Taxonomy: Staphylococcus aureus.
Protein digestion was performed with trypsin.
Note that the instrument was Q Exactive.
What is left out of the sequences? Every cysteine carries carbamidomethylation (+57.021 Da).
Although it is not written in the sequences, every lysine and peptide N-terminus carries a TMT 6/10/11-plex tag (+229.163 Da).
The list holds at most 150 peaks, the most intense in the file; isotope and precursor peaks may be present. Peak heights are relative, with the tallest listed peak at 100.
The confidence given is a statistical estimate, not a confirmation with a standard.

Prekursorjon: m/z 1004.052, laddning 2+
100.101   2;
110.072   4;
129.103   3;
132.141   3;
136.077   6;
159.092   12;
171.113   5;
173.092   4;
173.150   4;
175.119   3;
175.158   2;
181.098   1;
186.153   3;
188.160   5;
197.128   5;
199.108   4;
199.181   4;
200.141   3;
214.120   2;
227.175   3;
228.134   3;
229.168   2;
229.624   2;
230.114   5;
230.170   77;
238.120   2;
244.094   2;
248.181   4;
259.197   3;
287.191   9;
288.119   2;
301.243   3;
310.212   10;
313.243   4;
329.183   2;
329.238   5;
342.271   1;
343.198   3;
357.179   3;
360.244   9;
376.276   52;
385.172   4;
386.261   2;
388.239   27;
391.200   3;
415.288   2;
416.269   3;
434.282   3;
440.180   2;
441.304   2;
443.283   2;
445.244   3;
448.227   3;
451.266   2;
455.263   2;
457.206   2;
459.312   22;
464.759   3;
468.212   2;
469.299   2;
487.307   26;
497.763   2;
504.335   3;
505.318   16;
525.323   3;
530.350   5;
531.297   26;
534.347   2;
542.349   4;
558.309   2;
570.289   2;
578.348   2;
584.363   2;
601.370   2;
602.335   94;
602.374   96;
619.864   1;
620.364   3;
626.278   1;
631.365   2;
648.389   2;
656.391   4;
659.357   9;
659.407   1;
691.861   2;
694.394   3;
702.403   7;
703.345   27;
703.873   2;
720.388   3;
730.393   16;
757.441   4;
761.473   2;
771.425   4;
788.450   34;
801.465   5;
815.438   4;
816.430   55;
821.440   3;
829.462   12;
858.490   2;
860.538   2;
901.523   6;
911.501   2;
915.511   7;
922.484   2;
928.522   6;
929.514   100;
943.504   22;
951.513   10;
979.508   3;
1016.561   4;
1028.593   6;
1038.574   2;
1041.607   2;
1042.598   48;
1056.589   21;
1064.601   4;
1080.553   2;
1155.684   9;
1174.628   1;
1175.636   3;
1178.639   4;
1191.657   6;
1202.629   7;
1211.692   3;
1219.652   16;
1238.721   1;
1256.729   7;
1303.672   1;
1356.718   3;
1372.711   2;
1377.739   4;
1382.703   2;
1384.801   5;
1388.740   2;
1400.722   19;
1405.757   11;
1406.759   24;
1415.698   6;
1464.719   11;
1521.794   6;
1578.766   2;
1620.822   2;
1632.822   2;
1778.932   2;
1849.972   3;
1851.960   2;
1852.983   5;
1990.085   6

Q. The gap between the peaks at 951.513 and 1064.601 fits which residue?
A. Gap: 113.088 | Match: leucine or isoleucine (L/I) | Residue mass: 113.084

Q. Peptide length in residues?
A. 14 residues long.

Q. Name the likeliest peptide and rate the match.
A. GTVN[Deamidated]GAVNLYWPEK (almost certain)

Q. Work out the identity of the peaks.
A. y3 at 602.374, b4 at 602.335, intact tag at 230.170, y1 at 376.276, y4 at 788.450, b2 at 388.239, b3 at 487.307, b8 at 943.504, a3 at 459.312, b9 at 1056.589, b6 at 730.393, y2 at 505.318, b10 at 1219.652, b7 at 829.462, imm. W at 159.092, y5 at 951.513, b1 at 287.191, b5 at 659.357, a2 at 360.244, a8 at 915.511, b10-NH3 at 1202.629, a6 at 702.403, a10 at 1191.657, imm. Y at 136.077, a9 at 1028.593, int AV at 171.113, a7 at 801.465, y7 at 1178.639, y6 at 1064.601, y4-NH3 at 771.425, a1 at 259.197, int NL at 228.134, int NL-CO at 200.141, int NLY at 391.200, y3-H2O at 584.363, b3-H2O at 469.299, int VN at 214.120, a5 at 631.365, int N[Deamidated]GA at 244.094, b9-H2O at 1038.574, y10-NH3 at 1388.740

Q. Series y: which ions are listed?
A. y1, y2, y3, y4, y5, y6 and y7.

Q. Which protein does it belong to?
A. Glucokinase (GO941_07510, A0A6B0CAW9), residues 82 to 95 (other genes whose proteins hold it: 5).

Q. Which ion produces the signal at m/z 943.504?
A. It is b8 at m/z 943.504: the first 8 residues (GTVNGAVN), charge 1+.

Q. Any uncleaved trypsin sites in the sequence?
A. No, none.